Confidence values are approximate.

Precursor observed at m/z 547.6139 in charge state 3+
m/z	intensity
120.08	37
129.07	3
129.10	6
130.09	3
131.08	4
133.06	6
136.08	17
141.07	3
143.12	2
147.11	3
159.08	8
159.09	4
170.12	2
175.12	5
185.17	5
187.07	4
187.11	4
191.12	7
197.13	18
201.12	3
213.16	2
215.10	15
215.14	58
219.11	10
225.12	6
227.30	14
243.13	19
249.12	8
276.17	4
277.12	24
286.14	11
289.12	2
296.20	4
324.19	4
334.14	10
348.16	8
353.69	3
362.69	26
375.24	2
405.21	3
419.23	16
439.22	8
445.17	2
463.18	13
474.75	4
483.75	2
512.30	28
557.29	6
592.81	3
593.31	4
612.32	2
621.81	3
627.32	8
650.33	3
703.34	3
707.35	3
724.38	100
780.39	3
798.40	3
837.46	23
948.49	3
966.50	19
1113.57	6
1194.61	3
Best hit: ELVDAFELPDHVTR (prob. 99%)
Modifications: none | Elemental formula: C73H113N19O24 | Error: -0.4 ppm | Bond coverage: 12 of 13 | Observed mass: 1639.820 Da
Explained peaks: 724.38 y(6)+ | 215.14 a(2)+ | 120.08 immonium F | 512.30 y(4)+ | 362.69 y(6)++ | 277.12 internal FE | 837.46 y(7)+ | 966.50 y(8)+ | 243.13 b(2)+ | 419.23 y(7)++ | 215.10 internal VD | 463.18 internal DAFE | 286.14 internal VDA | 219.11 internal AF | 334.14 internal DAF | 249.12 internal FE-CO | 348.16 internal AFE | 627.32 y(5)+ | 159.08 internal DA-CO | 439.22 b(4)-H2O+ | 191.12 internal AF-CO | 225.12 b(2)-H2O+ | 1113.57 y(9)+ | 557.29 y(9)++ | 175.12 y(1)+ | 185.17 internal LV-CO | 187.07 internal DA | 276.17 y(2)+ | 474.75 y(8)-H2O++ | 593.31 y(10)++ iso1 | 187.11 internal VD-CO | 324.19 b(3)-H2O+ | 592.81 y(10)++ | 948.49 y(8)-H2O+ | 353.69 y(6)-H2O++ | 201.12 internal VT | 707.35 y(6)-NH3+ | 650.33 y(11)++ | 213.16 internal LV | 483.75 y(8)++ | 375.24 y(3)+

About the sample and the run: The sample material stems from Arabidopsis thaliana. Sample conditions: strain: Col-0; material: seedlings, 7-day-old; extract: streptavidin pull-down of biotinylated proteins, on-bead trypsin digest. Protease: trypsin. Instrument used: Orbitrap Exploris 480. Fragmentation used: HCD.